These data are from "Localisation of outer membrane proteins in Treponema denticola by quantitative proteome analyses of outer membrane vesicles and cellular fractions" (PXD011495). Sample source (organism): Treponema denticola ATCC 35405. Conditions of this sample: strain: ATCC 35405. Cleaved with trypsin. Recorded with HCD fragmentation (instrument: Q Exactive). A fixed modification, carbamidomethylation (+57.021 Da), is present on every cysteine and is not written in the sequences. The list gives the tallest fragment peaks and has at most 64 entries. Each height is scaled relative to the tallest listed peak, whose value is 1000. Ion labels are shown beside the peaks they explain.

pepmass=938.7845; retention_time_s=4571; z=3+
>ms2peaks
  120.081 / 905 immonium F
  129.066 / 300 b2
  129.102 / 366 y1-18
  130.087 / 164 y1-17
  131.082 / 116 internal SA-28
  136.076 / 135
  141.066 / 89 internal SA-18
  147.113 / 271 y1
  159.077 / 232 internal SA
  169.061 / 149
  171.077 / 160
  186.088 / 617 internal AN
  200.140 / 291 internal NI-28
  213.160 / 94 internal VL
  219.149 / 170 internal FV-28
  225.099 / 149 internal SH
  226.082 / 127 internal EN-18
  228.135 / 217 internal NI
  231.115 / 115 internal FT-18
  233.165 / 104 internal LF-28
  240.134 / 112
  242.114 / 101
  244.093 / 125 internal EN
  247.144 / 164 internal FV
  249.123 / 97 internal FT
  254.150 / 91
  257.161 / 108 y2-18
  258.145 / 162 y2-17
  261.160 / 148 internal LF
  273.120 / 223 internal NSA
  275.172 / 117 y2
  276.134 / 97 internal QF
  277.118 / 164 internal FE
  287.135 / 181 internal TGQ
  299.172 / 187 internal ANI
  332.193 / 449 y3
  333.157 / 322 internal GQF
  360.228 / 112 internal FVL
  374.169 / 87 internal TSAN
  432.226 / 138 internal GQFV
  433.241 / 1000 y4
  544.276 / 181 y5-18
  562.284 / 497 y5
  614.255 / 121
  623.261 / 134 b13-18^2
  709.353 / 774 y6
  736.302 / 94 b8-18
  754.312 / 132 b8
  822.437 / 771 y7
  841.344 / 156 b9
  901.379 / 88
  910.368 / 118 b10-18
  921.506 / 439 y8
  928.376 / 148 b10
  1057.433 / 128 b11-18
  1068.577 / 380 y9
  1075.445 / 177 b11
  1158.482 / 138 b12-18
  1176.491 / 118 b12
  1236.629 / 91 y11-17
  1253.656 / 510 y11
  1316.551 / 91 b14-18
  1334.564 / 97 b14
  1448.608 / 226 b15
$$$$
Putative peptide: GAENSASHSSFTSANIGQFVLFETGQK (99%)
PTMs: none
Chemical formula: C122H184N34O43
Monoisotopic mass: 2813.3257 Da
Error: +2.1 ppm
Cleavages seen: 18 of 26
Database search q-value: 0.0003
Species: Treponema denticola
Order not shown by the fragments: G1-A2, E3-H8, S13-A14, G17-Q18